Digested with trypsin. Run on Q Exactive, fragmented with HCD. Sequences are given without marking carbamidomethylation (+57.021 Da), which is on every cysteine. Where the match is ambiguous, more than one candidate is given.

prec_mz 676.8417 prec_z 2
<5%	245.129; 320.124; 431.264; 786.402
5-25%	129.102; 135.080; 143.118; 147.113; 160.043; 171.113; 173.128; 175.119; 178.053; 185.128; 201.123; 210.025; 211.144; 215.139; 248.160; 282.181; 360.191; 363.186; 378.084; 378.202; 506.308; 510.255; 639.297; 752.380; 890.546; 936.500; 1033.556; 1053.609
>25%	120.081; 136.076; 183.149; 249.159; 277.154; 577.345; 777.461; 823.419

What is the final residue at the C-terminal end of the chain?
Lysine [K].

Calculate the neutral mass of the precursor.
Taking the proton mass 1.00728 off the m/z and then multiplying by 2 gives 1351.669 Da.

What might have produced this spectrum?
GDFPIALEFDTK
Assignment confidence: secure
Competing matches: none

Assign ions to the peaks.
* 120.081 = imm F
* 129.102 = y1-H2O
* 147.113 = y1
* 248.160 = y2
* 282.181 = int PIA
* 320.124 = b3
* 363.186 = y3
* 510.255 = y4
* 639.297 = y5
* 752.380 = y6
* 823.419 = y7
* 936.500 = y8
* 1033.556 = y9

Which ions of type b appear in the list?
b3.